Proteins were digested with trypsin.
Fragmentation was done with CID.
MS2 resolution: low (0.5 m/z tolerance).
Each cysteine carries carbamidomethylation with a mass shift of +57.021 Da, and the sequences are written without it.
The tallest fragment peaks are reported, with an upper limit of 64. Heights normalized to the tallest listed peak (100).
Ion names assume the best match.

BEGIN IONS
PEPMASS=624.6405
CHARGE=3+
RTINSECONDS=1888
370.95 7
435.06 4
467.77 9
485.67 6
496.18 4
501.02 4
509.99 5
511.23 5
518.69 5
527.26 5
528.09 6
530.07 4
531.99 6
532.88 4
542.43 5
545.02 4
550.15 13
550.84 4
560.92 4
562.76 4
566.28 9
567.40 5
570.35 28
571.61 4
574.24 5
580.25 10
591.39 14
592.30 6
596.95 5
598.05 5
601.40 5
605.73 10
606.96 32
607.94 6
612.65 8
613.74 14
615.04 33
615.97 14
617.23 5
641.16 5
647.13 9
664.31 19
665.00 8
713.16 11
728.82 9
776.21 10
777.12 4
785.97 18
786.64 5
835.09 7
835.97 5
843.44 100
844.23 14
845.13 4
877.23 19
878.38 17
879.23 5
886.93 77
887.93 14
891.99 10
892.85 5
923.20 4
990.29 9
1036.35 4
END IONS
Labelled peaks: b5-H2O 527.26; y10 2+ 550.15; b10 2+ 580.25; y11 2+ 606.96; y12 2+ 664.31; y7 713.16; y13 2+ 728.82; y14 2+ 785.97; y15 2+ 843.44; y16 2+ 886.93
Possible sequences: {"VSDNEDLETRPGPSVEK": "99%"}
PTMs: none; Elemental formula: C77H126N22O32; Theoretical neutral mass: 1870.8908 Da; Cleavages seen: 8 of 16; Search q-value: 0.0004; Stretches of unproven order: E8-R10, P11-K17